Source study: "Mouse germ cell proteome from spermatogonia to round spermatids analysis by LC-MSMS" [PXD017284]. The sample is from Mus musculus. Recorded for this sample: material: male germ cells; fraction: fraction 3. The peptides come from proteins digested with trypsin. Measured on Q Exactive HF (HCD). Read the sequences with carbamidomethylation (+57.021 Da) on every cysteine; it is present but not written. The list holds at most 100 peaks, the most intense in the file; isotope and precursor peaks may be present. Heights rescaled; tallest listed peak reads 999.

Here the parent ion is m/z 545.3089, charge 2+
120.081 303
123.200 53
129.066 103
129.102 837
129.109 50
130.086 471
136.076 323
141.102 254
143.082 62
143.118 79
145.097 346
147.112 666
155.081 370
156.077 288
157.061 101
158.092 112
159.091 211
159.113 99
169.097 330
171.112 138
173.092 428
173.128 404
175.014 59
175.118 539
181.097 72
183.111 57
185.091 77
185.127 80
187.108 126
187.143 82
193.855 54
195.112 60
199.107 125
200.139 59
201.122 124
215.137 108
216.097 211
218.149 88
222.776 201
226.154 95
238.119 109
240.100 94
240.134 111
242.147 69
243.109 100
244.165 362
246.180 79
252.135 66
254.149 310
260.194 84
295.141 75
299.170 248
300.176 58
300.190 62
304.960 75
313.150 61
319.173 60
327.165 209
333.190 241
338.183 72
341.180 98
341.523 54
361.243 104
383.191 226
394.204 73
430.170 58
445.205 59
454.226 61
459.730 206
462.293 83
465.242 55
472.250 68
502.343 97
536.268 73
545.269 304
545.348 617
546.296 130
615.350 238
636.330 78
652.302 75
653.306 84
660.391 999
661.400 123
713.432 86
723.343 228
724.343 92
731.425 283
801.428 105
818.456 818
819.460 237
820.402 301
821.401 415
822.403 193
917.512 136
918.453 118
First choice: ATVSAPTTTLK, 99%
Modifications: none; Chemical formula: C47H84N12O17; Mass error: -4.1 ppm; Cleavages seen: 8 of 10; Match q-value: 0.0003; Species: Mus musculus; Measured neutral mass: 1088.603 Da; Stretches of unproven order: A1-T2, P6-T7
Labelled peaks:
147.11 y1
260.19 y2
361.24 y3
462.29 y4
660.39 y6
731.43 y7
818.46 y8
173.09 b2
129.10 y1-H2O
130.09 y1-NH3
801.43 y8-NH3
155.08 b2-H2O
254.15 b3-H2O
341.18 b4-H2O
145.10 a2
244.17 a3
661.40 y6 isotope
819.46 y8 isotope